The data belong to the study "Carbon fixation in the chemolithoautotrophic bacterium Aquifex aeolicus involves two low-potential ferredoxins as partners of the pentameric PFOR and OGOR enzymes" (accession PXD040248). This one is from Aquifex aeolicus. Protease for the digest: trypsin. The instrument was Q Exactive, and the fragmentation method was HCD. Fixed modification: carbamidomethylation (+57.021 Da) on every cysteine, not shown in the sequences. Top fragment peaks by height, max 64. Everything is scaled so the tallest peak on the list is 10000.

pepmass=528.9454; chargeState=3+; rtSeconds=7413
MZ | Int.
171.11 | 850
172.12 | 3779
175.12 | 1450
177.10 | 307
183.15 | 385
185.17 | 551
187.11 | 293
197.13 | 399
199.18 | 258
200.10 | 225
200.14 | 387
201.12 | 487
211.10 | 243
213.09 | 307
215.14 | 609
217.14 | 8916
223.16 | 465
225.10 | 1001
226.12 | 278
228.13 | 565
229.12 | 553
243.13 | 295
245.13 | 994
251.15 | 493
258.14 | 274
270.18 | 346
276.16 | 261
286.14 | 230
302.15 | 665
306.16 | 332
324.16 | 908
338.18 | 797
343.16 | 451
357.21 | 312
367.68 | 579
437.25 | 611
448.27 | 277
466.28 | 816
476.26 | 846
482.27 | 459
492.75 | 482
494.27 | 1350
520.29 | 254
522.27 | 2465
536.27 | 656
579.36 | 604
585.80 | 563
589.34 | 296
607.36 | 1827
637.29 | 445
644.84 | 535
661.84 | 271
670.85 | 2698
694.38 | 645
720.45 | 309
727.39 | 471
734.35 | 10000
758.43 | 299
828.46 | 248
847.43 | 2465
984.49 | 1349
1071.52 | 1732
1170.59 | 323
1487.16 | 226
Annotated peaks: 175.12 y1 +R, 522.27 y4 +FAE, 637.29 y5 +D, 734.35 y6 +P, 367.68 y6++, 847.43 y7 +I, 984.49 y8 +H, 492.75 y8++, 1071.52 y9 +S, 536.27 y9++, 1170.59 y10 +V, 585.80 y10++, 670.85 y12++ +GI, 727.39 y13++ +I, 245.13 b2 +MI, 302.15 b3 +G, 661.84 y12-H2O++, 217.14 a2, 171.11 internal IG, 187.11 internal VS, 213.09 internal PD, 223.16 internal HI-CO, 225.10 internal SH, 251.15 internal HI, 270.18 internal GIV, 306.16 internal VSH-H2O, 324.16 internal VSH, 338.18 internal SHI, 357.21 internal GIVS, 437.25 internal IVSH
Call: MIGIVSHIPDFAER (0.99)
PTMs: none
Calculated monoisotopic mass: 1583.8130 Da
Protein: Probable DNA double-strand break repair Rad50 ATPase (rad50, O67124)
Protein positions: 945-958
Residues whose order the peaks leave open: F11-E13